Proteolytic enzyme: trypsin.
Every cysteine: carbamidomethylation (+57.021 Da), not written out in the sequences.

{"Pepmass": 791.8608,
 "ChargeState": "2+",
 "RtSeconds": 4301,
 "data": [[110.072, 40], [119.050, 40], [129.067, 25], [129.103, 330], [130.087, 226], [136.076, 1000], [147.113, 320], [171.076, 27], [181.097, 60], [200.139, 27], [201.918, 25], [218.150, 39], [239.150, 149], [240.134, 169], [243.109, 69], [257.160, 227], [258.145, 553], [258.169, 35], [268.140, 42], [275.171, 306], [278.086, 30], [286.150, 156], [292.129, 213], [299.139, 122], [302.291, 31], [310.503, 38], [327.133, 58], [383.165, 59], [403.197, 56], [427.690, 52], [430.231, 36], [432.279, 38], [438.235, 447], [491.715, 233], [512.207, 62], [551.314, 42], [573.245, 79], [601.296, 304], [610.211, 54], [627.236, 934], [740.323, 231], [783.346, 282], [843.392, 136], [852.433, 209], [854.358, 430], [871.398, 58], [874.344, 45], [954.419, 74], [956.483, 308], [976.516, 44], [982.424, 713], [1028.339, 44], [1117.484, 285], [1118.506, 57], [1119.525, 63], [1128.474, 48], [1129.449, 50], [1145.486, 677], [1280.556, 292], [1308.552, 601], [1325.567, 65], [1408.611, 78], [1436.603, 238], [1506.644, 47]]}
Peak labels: 129.103 y1-18; 130.087 y1-17; 136.076 immonium Y; 147.113 y1; 243.109 int NQ; 257.160 y2-18; 258.145 y2-17; 268.140 b2; 275.171 y2; 292.129 int QY; 299.139 int YY-28; 327.133 int YY; 383.165 b3; 427.690 b7^2+; 438.235 y3; 491.715 b8^2+; 512.207 b4; 573.245 b9^2+; 601.296 y4; 610.211 b5-17; 627.236 b5; 740.323 b6; 783.346 p-17^2+; 843.392 y6; 854.358 b7; 956.483 y7; 982.424 b8; 1117.484 a9; 1128.474 b9-17; 1145.486 b9; 1280.556 a10; 1308.552 b10; 1408.611 a11; 1436.603 b11
Proposed peptide: [Gln->pyro-Glu]-QRDEDLNQYYQK [firm]
Calculated monoisotopic mass: 1581.7059 Da | Mass error: +0.7 ppm | Matched intensity: 85% | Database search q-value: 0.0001 | Species: Helicobacter pylori | Observed mass: 1581.707 Da | Order not shown by the fragments: Q1-R2